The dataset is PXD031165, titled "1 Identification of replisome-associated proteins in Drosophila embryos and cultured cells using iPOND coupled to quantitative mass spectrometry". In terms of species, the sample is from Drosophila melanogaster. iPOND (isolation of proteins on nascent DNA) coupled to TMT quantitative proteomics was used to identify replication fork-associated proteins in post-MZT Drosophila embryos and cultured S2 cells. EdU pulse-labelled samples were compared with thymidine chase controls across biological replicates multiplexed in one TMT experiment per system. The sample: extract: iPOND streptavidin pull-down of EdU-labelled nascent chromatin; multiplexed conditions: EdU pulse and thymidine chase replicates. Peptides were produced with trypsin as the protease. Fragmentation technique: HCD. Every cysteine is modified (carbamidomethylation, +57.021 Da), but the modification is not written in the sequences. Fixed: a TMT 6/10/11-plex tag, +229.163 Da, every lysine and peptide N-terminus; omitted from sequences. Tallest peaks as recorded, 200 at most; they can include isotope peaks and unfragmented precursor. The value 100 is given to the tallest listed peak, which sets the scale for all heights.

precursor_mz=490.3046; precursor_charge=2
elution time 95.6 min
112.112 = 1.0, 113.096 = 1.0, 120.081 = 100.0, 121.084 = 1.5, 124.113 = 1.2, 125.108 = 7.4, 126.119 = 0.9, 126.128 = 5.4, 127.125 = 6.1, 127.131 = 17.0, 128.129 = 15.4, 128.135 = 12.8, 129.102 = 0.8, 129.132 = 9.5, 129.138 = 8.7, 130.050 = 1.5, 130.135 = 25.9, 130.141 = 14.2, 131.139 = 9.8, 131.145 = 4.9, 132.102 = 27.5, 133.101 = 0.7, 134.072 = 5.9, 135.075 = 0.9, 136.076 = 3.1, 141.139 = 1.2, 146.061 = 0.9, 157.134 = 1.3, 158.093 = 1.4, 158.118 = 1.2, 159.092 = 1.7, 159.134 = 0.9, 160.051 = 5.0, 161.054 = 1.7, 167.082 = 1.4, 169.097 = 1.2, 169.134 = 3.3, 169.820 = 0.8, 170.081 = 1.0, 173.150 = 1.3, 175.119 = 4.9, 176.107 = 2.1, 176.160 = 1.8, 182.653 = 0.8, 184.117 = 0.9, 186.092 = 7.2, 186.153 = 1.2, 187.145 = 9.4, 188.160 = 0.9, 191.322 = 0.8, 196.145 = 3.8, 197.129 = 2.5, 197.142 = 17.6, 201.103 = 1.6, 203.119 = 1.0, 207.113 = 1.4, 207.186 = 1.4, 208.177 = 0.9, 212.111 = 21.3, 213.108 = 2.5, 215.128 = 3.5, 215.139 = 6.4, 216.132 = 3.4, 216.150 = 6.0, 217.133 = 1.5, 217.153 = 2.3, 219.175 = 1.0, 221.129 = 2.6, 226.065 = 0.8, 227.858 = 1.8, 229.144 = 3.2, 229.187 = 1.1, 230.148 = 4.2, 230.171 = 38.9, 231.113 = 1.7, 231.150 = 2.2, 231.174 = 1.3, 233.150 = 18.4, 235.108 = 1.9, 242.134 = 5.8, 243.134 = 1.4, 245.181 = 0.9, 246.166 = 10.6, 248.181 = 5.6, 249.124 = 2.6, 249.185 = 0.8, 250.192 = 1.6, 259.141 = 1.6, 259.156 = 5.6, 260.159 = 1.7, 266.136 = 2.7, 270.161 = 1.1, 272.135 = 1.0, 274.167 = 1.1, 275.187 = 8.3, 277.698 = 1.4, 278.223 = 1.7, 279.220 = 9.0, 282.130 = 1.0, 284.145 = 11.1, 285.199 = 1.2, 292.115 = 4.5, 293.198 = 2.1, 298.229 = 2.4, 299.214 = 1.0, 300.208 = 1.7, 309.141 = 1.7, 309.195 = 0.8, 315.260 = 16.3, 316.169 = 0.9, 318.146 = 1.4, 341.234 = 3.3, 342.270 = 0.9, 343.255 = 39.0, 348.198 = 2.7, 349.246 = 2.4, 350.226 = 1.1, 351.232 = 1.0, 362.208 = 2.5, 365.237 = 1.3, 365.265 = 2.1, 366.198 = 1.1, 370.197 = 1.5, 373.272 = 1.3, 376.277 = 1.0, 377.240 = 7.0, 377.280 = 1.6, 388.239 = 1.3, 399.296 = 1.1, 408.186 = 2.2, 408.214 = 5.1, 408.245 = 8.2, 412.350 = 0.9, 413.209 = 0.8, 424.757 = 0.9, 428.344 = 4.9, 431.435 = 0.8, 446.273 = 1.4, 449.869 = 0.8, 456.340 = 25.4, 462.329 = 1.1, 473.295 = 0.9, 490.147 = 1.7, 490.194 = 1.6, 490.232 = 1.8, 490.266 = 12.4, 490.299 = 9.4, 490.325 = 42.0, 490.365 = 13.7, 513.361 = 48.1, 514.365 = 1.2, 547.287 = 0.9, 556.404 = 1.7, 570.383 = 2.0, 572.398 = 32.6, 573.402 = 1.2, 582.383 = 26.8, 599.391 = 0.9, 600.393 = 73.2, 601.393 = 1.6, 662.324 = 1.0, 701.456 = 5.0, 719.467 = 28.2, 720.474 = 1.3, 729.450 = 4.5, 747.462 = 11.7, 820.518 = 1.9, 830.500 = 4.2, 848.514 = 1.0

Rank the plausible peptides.
LLGSFTL 0.98

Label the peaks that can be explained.
* 120.081 = imm. F
* 121.084 = imm. F isotope
* 126.119 = reporter ion
* 126.128 = reporter ion
* 127.125 = reporter ion
* 127.131 = reporter ion
* 128.129 = reporter ion
* 128.135 = reporter ion
* 129.132 = reporter ion
* 129.138 = reporter ion
* 130.135 = reporter ion
* 130.141 = reporter ion
* 131.139 = reporter ion
* 131.145 = reporter ion
* 132.102 = y(1)
* 207.113 = int. SF-CO
* 215.139 = y(2)-H2O
* 221.129 = int. FT-CO
* 230.171 = whole tag
* 231.113 = int. FT-H2O
* 231.174 = whole tag isotope
* 233.150 = y(2)
* 235.108 = int. SF
* 249.124 = int. FT
* 315.260 = a(1)
* 343.255 = b(1)
* 362.208 = y(3)-H2O
* 428.344 = a(2)
* 456.340 = b(2)
* 513.361 = b(3)
* 514.365 = b(3) isotope
* 572.398 = a(4)
* 573.402 = a(4) isotope
* 582.383 = b(4)-H2O
* 600.393 = b(4)
* 601.393 = b(4) isotope
* 719.467 = a(5)
* 720.474 = a(5) isotope
* 729.450 = b(5)-H2O
* 747.462 = b(5)
* 820.518 = a(6)
* 830.500 = b(6)-H2O
* 848.514 = b(6)

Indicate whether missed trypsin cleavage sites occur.
No missed cleavages.